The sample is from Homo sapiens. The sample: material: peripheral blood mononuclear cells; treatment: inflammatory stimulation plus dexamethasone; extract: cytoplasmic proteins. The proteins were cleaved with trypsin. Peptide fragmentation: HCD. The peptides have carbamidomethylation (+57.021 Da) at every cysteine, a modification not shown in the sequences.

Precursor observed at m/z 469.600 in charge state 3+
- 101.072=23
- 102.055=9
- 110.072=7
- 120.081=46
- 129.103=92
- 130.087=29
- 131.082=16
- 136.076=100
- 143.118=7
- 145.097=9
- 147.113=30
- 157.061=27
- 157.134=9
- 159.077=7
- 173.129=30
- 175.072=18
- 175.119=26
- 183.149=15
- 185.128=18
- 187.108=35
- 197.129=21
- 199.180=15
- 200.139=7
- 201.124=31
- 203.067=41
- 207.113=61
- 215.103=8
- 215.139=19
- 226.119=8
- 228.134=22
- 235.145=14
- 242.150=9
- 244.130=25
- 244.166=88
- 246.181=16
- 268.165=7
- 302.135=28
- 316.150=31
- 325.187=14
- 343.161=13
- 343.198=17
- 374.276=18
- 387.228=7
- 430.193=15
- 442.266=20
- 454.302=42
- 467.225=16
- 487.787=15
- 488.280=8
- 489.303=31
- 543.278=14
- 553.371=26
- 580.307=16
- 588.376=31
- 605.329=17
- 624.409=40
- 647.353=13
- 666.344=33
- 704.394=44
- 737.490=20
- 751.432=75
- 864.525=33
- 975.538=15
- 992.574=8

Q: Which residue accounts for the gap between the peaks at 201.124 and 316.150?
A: The gap is 115.026, which matches aspartate (D), residue mass 115.027.

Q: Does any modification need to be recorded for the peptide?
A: No modifications to list.

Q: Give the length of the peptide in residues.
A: Residues: 12.

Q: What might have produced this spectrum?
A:
#1 LSDVQIYVDKVK (0.99)

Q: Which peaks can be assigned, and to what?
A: 101.072 Q immonium; 129.103 y1-H2O; 130.087 y1-NH3; 136.076 Y immonium; 147.113 y1; 173.129 a2; 201.124 b2; 246.181 y2; 302.135 int(SDV); 316.150 b3; 343.161 int(DVQ); 343.198 int(VDK); 374.276 y3; 430.193 int(SDVQ); 442.266 int(VDKV); 487.787 y8-H2O^2+; 488.280 y8-NH3^2+; 489.303 y4; 543.278 b5; 588.376 y5; 647.353 y11^2+; 751.432 y6; 864.525 y7; 992.574 y8

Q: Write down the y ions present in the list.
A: y1, y2, y3, y4, y5, y6, y7, y8 and y11.

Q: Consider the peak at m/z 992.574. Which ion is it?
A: The peak at m/z 992.574 is the ion y8, which here means the last 8 residues (QIYVDKVK), charge 1+.

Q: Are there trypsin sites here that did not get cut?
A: 1 altogether: after K10.